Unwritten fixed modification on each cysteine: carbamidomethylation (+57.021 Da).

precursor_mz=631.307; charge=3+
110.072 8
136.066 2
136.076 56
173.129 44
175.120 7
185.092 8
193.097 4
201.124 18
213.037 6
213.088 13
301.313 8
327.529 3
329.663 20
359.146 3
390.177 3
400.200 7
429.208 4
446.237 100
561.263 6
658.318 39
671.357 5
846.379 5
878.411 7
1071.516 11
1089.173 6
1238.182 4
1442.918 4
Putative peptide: TVYVHANQTGYPDPSSR
Estimated probability: 99%
Modified residues: none; Elemental formula: C82H122N24O28; Matched intensity: 88%; Bond coverage: 8 of 16; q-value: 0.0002; Protein: Aggrecan core protein (ACAN, P16112); Species: Homo sapiens; Residues the ladder does not order: T1-V2, Y3-A6, N7-T9, P14-S16
Peak identities:
- 175.120: y1 +R
- 446.237: y4 +PSS
- 561.263: y5 +D
- 658.318: y6 +P
- 329.663: y6++
- 878.411: y8 +GY
- 201.124: b2 +TV
- 671.357: b6
- 1071.516: b10
- 429.208: y4-NH3
- 173.129: a2
- 185.092: internal PS
- 213.088: internal PD
- 400.200: internal YVH
- 110.072: immonium H
- 136.076: immonium Y

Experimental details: The sample comes from Homo sapiens. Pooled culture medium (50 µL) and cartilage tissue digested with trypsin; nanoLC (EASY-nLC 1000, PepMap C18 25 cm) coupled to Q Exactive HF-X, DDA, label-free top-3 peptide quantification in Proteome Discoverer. The sample: material: articular cartilage; clinical group: normal (Collins grade 0-1); treatment: no treatment; time: 21 days culture; medium: low-glucose phenol red-free DMEM. The protease here was trypsin. Recorded with HCD fragmentation (instrument: Q Exactive HF-X).